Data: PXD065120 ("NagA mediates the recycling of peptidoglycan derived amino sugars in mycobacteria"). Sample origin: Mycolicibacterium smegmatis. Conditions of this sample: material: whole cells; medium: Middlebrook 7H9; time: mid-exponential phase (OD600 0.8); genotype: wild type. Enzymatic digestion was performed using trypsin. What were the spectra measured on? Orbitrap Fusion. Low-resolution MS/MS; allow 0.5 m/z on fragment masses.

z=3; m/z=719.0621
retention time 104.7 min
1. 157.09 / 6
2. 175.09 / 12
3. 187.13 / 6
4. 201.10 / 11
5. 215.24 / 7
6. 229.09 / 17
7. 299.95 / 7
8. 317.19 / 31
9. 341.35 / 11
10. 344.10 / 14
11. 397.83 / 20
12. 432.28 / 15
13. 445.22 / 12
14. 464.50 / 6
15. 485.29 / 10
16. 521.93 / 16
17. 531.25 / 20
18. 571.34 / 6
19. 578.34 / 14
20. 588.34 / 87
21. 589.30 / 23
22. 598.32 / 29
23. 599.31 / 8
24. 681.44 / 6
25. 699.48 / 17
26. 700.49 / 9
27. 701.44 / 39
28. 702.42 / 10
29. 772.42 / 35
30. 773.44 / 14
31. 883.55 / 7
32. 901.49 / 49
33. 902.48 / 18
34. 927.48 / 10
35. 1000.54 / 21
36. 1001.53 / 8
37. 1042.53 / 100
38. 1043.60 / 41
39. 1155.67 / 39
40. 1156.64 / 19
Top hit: RAGTVITLDDLVEAIGVDAAR
Match confidence: 99%
Mods: none
Formula: C92H159N27O32
Mass error: +0.0 ppm
Bonds covered: 14 of 20
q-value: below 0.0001
From protein: Arginine--tRNA ligase (argS, Q9X5M0)
Neutral mass: 2154.164 Da
Assigned peaks: y1-H2O 157.09, y1 175.09, y2-NH3 229.09, b6(2+) 299.95, y3 317.19, y4 432.28, b9(2+) 464.50, b5 485.29, b10(2+) 521.93, y5 531.25, y6-NH3 571.34, b11(2+) 578.34, y6 588.34, y6 iso1 589.30, b6 598.32, b6 iso1 599.31, b7-H2O 681.44, b7 699.48, b7 iso1 700.49, y7 701.44, y7 iso1 702.42, y8 772.42, y8 iso1 773.44, y9-H2O 883.55, y9 901.49, y9 iso1 902.48, y10 1000.54, y10 iso1 1001.53, b10 1042.53, b10 iso1 1043.60, b11 1155.67, b11 iso1 1156.64